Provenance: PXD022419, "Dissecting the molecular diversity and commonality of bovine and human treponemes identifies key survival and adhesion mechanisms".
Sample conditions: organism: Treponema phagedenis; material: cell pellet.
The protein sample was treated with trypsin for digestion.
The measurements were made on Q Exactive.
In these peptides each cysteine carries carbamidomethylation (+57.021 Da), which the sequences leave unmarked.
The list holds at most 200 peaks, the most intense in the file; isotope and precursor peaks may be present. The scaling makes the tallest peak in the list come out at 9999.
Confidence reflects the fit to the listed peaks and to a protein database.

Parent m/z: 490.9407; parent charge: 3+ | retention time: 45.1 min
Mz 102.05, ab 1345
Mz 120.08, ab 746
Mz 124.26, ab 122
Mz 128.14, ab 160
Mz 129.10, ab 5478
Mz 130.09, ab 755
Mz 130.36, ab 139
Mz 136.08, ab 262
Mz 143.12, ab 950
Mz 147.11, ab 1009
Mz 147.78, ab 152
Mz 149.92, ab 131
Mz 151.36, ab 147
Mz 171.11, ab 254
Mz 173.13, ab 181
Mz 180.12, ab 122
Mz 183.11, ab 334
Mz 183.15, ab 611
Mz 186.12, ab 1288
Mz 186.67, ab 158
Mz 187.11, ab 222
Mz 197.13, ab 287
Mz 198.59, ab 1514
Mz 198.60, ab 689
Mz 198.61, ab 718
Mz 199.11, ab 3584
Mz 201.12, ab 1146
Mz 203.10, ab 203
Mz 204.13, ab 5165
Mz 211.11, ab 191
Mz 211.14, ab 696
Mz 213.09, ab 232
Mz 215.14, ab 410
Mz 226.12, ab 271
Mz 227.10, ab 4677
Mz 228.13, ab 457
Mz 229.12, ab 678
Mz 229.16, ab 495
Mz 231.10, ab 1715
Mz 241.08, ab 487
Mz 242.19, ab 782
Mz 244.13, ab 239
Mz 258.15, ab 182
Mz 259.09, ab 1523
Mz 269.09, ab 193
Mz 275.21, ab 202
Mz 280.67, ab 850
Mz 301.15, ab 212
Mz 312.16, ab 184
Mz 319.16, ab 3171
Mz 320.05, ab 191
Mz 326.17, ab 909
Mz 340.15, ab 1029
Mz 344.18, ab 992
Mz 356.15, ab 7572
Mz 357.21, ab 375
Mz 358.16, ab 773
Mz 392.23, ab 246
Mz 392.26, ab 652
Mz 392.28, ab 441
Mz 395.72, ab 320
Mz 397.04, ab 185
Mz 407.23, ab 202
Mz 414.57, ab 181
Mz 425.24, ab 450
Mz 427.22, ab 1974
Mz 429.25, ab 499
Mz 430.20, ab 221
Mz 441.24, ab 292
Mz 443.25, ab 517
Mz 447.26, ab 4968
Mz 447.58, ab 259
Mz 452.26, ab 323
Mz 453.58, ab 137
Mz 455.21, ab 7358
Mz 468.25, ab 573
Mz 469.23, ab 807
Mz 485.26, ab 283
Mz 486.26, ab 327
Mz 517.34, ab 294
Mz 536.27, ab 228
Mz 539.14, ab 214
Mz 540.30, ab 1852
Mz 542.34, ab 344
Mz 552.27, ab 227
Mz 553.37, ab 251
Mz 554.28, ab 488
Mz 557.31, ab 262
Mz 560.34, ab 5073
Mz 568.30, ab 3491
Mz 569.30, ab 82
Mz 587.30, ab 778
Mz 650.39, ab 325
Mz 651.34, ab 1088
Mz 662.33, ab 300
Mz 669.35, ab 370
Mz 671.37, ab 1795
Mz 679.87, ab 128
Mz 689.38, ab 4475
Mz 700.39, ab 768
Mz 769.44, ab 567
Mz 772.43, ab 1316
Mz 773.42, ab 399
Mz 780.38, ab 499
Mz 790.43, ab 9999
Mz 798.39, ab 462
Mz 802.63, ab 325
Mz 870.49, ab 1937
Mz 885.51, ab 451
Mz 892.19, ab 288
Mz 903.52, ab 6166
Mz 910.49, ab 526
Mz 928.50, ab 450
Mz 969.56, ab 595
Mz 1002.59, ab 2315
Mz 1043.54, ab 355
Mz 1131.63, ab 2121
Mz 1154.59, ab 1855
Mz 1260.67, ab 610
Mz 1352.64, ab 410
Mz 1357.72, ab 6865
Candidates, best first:
1. IPEEVLTEIKDGK - high
Modifications: none | Chemical formula: C65H111N15O23 | Calculated mass: 1469.7977 Da | Cleavages seen: 12 of 12 | From protein: Transcription termination/antitermination protein NusG (nusG, A0A0B7GX15) | Observed mass: 1469.800 Da
Fragment assignments: 147.11 y1; 204.13 y2; 319.16 y3; 447.26 y4; 560.34 y5; 280.67 y5²⁺; 689.38 y6; 790.43 y7; 395.72 y7²⁺; 903.52 y8; 452.26 y8²⁺; 1002.59 y9; 1131.63 y10; 1260.67 y11; 1357.72 y12; 211.14 b2; 469.23 b4; 568.30 b5; 129.10 y1-H2O; 130.09 y1-NH3; 186.12 y2-H2O; 187.11 y2-NH3; 301.15 y3-H2O; 429.25 y4-H2O; 542.34 y5-H2O; 671.37 y6-H2O; 772.43 y7-H2O; 885.51 y8-H2O; 443.25 y8-H2O²⁺; 557.31 y10-H2O²⁺; 183.15 a2; 540.30 a5; 485.26 p-NH3³⁺; 197.13 int LT-H2O; 199.11 int PE-CO; 201.12 int EV-CO; 203.10 int TE-CO; 211.11 int EV-H2O; 213.09 int TE-H2O; 215.14 int LT; 227.10 int PE; 229.12 int EV; 231.10 int TE; 241.08 int EE-H2O; 242.19 int IK; 244.13 int KD; 259.09 int EE; 326.17 int LTE-H2O; 340.15 int EEV-H2O; 344.18 int LTE; 356.15 int PEE; 358.16 int EEV; 455.21 int PEEV; 486.26 int EIKD; 669.35 int PEEVLT; 102.05 E immonium; 569.30 b5 M+1
Apparently also in the isolation window: VGTVAYFTDIEKK/3 at m/z 490.93, with 258.15 b3; 275.21 y2; 357.21 b4; 517.34 y4; 1043.54 y8